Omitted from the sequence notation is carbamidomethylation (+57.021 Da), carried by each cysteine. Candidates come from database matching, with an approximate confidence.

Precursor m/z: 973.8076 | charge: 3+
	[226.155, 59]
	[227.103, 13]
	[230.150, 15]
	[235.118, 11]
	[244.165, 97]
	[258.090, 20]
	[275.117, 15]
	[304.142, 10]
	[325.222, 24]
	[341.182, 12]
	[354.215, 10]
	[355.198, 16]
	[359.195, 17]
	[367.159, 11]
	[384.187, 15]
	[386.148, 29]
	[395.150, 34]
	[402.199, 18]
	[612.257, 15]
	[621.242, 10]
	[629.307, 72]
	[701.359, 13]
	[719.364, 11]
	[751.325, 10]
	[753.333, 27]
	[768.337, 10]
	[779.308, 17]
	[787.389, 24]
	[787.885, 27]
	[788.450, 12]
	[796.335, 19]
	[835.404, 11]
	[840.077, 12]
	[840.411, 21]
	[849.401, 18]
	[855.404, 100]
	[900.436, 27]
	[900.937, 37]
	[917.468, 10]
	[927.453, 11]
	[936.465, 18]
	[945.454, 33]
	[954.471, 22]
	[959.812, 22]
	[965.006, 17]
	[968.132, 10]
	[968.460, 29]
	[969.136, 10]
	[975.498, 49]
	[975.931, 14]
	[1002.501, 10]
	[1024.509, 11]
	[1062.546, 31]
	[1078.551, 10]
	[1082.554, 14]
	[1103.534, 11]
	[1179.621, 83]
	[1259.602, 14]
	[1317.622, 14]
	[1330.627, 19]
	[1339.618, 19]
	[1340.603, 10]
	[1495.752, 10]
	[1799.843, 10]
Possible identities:
1. [Carbamyl]-TKEPCHPKVPEPCHPKVPEPCQPK [90%]
Elemental formula: C126H199N37O37S3; Monoisotopic mass: 2918.3990 Da; Mass error: +0.7 ppm; Backbone bonds with an ion: 10 of 23; Neutral mass: 2918.401 Da; Order not fixed by the main ion series: T1-E3, P4-H6, P7-V9, P10-E11, P12-H14, P18-E19, P20-Q22, P23-K24
Peak identities: y7 = 855.404, y2 = 244.165, y10 = 1179.621, y5 = 629.307, y2-18 = 226.155, y15^2+ isotope = 900.937, int. PCH = 395.150, y18^2+ = 1062.546, int. PCQ = 386.148, prec-17^3+ isotope = 968.460, y15^2+ = 900.436, y13^2+ isotope = 787.885, int. PKV = 325.222, y13^2+ = 787.389, y8 = 954.471, y21^3+ isotope = 840.411, int. PC = 258.090, b6 = 796.335, y8-18 = 936.465, b3 = 402.199, b6-17 = 779.308, y3-17 = 355.198, b3-18 = 384.187, y9 = 1082.554, y21^2+ = 1259.602, int. EP = 227.103, y21^3+ = 840.077, b9-17 = 1103.534, int. HP = 235.118, int. PCHPKV = 719.364, b17-17^2+ = 1024.509, y3-18 = 354.215, prec-17^3+ = 968.132, y15 = 1799.843, int. PEPCH = 621.242

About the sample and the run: Material from Homo sapiens was analysed. The protease used was trypsin. Acquired with HCD fragmentation.